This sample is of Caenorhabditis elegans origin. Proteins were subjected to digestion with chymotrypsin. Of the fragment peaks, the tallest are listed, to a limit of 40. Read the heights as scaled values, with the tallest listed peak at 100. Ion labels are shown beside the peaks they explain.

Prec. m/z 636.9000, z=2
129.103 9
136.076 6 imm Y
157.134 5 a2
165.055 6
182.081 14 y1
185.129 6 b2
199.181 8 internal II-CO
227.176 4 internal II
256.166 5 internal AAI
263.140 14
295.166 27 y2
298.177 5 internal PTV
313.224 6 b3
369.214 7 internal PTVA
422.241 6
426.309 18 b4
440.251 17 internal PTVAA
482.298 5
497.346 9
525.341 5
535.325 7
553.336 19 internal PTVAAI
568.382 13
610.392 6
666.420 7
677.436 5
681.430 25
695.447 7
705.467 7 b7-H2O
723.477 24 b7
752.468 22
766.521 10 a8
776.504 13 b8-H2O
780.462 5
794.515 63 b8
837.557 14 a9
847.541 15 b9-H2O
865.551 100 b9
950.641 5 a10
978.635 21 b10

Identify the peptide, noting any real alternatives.
LAKLPTVAAIIY - 99%

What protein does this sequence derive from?
Probable citrate synthase, mitochondrial (cts-1, P34575), residues 208 to 219.

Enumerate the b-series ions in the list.
b2, b3, b4, b7, b8, b9 and b10.

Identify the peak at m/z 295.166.
The ion y2 accounts for m/z 295.166: the last 2 residues (IY), charge 1+.

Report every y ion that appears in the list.
y1 and y2.